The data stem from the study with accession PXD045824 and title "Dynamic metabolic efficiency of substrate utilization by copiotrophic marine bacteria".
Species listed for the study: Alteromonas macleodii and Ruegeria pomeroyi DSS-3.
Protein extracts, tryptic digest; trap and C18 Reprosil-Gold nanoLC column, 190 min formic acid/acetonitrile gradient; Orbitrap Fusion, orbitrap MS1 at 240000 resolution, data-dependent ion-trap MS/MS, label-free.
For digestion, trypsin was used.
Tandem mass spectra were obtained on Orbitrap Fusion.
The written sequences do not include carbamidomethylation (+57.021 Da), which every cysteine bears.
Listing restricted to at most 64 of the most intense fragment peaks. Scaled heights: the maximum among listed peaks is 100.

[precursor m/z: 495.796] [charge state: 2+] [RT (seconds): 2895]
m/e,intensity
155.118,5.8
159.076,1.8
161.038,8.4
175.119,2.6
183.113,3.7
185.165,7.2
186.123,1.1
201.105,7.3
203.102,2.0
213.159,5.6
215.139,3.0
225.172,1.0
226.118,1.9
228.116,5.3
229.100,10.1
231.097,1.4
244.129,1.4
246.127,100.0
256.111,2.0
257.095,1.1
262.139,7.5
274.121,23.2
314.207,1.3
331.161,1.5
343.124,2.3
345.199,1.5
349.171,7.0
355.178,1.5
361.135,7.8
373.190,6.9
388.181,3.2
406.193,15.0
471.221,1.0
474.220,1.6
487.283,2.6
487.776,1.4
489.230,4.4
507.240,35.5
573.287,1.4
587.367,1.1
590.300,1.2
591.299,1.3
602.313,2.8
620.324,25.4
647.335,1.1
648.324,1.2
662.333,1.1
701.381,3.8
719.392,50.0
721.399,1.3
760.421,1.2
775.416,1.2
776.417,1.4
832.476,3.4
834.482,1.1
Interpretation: none found
Some peaks fit a peptide that may have been co-isolated: CIVITGSDK, 2+, precursor 496.76. Ions: y2+ 262.139, b2+ 274.121, y3+ 349.171, b3+ 373.190, y4+ 406.193, y5+ 507.240, y6+ 620.324, y7+ 719.392, y8+ 832.476